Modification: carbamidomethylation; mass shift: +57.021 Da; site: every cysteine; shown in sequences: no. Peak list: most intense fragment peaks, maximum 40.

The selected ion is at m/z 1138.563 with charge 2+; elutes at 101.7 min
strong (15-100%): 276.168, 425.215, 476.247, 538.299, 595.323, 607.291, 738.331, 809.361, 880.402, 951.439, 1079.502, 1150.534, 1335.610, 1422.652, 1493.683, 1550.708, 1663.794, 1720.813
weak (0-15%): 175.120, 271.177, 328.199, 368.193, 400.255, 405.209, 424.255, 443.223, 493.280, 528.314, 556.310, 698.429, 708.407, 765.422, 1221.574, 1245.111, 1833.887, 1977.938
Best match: AGGLGSLGLGASNAAQAAAMMAETR
Reliability: 99%
Matched intensity: 93%
Bond coverage: 20 of 24
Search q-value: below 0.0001
Source protein: Propionate 3-nitronate monooxygenase (Pden_3785, A1B8K7)
Position in protein: 34-58
Species: Paracoccus denitrificans
Peaks accounted for: y16 (1550.708) | y18 (1720.813) | y14 (1422.652) | y11 (1150.534) | y9 (951.439) | y10 (1079.502) | b7-18 (538.299) | y17 (1663.794) | y8 (880.402) | y7 (809.361) | y13 (1335.610) | y5 (607.291) | y15 (1493.683) | y4 (476.247) | y6 (738.331) | y2 (276.168) | b6-18 (425.215) | b8-18 (595.323) | y12 (1221.574) | a7 (528.314) | y1 (175.120) | b9-18 (708.407) | y3 (405.209) | y19 (1833.887) | y21 (1977.938) | b10-18 (765.422) | b6 (443.223) | b7 (556.310)

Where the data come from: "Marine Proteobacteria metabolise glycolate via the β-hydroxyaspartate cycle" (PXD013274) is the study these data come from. Sampled organism(s): Paracoccus denitrificans PD1222. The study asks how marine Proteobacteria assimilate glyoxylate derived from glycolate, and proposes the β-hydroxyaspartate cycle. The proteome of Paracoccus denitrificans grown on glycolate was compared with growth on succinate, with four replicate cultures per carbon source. Recorded for this sample: strain: PD1222; material: cells; time: mid-exponential phase; extract: SDS lysate, tryptic peptides (SP3). For digestion, trypsin was used. Instrument: Q Exactive.